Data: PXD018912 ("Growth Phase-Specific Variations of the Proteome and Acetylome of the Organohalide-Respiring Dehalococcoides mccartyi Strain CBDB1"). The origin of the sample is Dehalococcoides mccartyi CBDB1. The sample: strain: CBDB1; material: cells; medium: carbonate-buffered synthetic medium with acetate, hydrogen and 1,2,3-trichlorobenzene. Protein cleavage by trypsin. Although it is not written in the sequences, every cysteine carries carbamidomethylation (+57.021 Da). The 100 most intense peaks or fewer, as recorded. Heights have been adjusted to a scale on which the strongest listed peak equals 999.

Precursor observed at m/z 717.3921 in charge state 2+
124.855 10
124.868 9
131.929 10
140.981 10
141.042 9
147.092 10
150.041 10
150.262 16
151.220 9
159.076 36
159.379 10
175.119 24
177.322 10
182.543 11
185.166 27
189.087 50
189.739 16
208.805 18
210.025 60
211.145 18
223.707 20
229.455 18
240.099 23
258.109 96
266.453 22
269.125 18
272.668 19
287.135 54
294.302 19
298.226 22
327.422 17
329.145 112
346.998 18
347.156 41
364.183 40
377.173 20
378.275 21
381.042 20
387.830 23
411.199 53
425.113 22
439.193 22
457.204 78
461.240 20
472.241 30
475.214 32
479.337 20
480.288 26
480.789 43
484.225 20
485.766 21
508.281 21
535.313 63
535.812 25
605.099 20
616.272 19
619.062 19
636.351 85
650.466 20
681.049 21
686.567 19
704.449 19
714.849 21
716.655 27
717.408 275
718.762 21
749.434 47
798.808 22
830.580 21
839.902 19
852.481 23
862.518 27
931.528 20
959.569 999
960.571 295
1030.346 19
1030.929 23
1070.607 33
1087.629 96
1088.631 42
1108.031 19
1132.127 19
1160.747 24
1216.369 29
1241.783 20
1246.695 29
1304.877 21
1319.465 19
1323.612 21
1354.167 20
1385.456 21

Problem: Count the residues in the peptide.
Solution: It has 13 residues.

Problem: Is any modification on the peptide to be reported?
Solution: No reportable modification.

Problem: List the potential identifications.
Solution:
* STSAQPLLFNVTR (0.99)

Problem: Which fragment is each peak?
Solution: int SA (159.08), y_1 (175.12), b_2 (189.09), int PL (211.15), b_3-H2O (258.11), int SAQ-H2O (269.13), int SAQ (287.14), b_4-H2O (329.15), b_4 (347.16), b_5-H2O (457.20), b_5 (475.21), y_8++ (480.29), y_9-H2O++ (535.31), y_9-H2O++ iso1 (535.81), y_5 (636.35), y_6 (749.43), y_7 (862.52), y_8 (959.57), y_8 iso1 (960.57), y_9-NH3 (1070.61), y_9 (1087.63), y_9 iso1 (1088.63)

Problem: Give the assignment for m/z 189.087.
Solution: The signal at m/z 189.087 corresponds to b_2, namely the first 2 residues (ST), charge 1+.